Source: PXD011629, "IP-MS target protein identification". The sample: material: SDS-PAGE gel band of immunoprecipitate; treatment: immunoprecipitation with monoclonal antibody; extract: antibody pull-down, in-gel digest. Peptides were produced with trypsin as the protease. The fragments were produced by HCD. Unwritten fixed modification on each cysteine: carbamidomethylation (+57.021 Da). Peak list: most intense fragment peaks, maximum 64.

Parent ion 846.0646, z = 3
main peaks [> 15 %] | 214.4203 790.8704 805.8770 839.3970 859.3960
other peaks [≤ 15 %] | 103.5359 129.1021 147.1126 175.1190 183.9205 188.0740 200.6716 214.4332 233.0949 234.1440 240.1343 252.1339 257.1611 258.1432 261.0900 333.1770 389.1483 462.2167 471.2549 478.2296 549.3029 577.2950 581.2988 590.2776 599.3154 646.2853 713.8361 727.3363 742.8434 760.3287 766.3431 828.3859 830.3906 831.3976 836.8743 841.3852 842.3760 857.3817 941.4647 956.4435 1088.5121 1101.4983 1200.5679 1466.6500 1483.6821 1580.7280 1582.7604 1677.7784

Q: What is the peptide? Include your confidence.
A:
  MEQKENVPPGPEVCITHQEGEK, confident

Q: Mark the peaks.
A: {"129.1021": "y1-H2O", "147.1126": "y1", "233.0949": "a2", "252.1339": "int PPG", "257.1611": "int QK", "258.1432": "y2-H2O", "261.0900": "b2", "333.1770": "y3", "389.1483": "b3", "462.2167": "y4", "471.2549": "int KENV", "478.2296": "int PPGPE", "577.2950": "int PPGPEV", "590.2776": "y5", "646.2853": "b5", "713.8361": "y12^2", "727.3363": "y6", "760.3287": "b6", "790.8704": "y14^2", "828.3859": "y7", "830.3906": "y15-H2O^2", "831.3976": "a7", "839.3970": "y15^2", "841.3852": "b7-H2O", "842.3760": "b7-NH3", "859.3960": "b7", "941.4647": "y8", "956.4435": "b8", "1101.4983": "y9", "1200.5679": "y10", "1466.6500": "y13-NH3", "1483.6821": "y13", "1580.7280": "y14", "1677.7784": "y15"}

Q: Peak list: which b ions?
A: b2, b3, b5, b6, b7 and b8.

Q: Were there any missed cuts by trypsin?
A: Total missed: 1 (after K4).

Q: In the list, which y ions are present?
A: y1, y3, y4, y5, y6, y7, y8, y9, y10, y12, y13, y14 and y15.

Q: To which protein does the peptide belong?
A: LIM domain and actin-binding protein 1 (LIMA1, Q9UHB6, Homo sapiens), residues 303 to 324.